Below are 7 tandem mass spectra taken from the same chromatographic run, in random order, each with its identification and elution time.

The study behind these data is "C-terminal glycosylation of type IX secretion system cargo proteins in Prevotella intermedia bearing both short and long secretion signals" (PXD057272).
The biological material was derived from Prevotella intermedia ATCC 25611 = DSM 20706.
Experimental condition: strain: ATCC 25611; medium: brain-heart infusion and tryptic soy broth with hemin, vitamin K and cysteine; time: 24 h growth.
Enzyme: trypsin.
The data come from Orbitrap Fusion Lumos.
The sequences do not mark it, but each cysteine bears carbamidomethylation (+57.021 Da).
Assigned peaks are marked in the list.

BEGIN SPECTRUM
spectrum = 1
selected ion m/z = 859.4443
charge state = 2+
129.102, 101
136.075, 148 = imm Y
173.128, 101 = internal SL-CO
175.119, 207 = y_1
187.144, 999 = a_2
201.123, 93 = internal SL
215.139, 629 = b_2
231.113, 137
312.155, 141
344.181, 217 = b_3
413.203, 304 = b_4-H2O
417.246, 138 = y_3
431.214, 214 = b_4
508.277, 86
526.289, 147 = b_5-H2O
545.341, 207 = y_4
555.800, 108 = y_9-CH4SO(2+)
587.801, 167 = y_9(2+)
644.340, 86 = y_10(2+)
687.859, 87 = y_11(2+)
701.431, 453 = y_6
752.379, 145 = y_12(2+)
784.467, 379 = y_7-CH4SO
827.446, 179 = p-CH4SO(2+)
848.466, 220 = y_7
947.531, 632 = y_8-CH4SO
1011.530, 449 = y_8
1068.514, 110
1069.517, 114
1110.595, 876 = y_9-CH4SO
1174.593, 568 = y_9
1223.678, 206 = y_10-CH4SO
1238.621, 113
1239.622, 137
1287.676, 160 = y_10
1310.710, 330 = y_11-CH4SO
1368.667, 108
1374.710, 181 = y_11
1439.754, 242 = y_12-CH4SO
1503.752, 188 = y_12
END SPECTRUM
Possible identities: {"TLESLYYM(+15.99)GVKLER": "very high"}
tR = 38.7 min

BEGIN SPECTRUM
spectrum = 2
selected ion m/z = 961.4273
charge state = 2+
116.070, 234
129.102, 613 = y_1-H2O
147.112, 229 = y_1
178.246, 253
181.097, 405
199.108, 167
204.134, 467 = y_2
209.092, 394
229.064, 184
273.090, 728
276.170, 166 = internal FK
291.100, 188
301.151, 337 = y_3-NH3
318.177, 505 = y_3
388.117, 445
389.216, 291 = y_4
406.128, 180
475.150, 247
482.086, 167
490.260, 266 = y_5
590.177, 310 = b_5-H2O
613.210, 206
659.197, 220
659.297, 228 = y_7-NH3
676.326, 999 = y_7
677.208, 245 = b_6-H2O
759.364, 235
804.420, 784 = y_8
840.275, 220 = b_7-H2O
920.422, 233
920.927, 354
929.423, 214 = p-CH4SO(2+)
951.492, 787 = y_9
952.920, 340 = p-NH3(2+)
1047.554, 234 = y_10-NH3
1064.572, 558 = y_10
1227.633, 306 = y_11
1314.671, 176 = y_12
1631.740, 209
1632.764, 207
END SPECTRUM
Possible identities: {"TM(+15.99)DDESYLFKGETANGK": "very high"}
tR = 32.9 min

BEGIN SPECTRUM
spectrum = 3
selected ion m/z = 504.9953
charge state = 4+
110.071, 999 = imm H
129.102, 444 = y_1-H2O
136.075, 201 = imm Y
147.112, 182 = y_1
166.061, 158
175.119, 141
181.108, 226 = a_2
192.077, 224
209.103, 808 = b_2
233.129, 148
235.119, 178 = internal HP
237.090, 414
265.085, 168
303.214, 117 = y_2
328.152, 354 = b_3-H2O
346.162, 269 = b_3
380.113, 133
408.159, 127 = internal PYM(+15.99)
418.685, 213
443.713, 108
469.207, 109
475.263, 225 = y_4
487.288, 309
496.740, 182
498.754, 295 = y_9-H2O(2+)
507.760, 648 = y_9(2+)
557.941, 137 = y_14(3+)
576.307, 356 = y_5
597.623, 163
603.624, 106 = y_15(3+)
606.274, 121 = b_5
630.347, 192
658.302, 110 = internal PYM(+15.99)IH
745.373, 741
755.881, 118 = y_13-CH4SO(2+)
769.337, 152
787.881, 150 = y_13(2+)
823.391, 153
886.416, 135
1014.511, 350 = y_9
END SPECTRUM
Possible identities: {"AHHPYM(+15.99)IHPGFHTGDRK": "very high"}
tR = 21.6 min

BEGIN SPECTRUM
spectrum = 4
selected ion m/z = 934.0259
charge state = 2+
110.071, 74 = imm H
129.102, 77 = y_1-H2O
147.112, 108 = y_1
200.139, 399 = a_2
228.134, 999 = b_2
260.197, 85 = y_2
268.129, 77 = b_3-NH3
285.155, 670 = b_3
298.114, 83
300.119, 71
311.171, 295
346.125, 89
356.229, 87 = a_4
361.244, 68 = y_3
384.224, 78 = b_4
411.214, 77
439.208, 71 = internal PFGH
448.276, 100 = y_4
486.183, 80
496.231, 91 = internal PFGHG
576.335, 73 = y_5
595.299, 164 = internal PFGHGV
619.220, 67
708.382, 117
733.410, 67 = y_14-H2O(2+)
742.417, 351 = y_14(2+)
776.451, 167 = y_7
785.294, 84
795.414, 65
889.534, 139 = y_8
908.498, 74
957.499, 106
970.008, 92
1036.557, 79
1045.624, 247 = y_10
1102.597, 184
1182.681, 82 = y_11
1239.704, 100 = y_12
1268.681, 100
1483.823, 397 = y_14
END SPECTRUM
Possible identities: {"NIGVPFGHGVISIQSTLK": "very high"}
tR = 43.5 min

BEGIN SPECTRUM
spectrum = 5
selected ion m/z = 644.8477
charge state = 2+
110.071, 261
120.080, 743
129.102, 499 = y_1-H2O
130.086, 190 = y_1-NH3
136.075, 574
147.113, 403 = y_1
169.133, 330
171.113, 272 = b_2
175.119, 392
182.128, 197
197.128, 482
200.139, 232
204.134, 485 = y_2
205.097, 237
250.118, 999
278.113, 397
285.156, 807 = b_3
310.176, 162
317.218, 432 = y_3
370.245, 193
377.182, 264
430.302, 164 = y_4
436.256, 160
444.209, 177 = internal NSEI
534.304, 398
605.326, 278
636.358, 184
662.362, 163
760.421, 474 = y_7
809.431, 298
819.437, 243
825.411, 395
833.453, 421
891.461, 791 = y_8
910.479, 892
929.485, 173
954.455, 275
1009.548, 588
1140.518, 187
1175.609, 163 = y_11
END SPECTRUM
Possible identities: {"LGNLMNSEIIGK": "very high"}
tR = 38.5 min

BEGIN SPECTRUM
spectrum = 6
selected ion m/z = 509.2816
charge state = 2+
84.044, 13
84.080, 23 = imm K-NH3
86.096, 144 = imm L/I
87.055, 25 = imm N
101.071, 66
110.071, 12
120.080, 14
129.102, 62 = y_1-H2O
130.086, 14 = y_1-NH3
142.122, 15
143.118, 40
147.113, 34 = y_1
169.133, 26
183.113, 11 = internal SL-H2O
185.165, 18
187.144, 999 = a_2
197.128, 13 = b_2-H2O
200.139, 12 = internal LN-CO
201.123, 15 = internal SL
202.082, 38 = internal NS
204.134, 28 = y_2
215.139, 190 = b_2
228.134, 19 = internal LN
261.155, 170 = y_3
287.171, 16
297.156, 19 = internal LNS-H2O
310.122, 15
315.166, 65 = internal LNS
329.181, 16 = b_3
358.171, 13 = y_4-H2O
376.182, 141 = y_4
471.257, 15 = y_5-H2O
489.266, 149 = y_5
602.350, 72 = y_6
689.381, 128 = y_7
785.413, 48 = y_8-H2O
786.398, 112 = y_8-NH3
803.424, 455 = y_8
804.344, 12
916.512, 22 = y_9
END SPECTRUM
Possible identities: {"TLNSLLDGGK": "very high"}
tR = 33.9 min

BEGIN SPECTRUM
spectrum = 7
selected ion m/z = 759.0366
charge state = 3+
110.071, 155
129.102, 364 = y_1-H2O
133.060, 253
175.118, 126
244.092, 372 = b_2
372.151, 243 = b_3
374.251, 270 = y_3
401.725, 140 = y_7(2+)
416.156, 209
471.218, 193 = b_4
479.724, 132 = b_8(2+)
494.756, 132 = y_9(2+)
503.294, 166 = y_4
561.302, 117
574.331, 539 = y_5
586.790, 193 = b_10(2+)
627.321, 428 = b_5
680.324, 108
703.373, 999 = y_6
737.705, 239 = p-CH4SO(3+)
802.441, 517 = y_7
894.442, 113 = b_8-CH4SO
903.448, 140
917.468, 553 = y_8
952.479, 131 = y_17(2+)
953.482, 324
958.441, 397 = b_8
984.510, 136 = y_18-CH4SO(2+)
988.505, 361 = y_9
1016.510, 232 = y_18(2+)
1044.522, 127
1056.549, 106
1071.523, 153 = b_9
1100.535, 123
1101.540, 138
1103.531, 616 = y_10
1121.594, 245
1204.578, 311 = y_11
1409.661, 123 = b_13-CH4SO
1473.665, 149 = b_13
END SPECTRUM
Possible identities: {"DQQVRPSM(+15.99)ITDADVEAEARK": "very high"}
tR = 27.7 min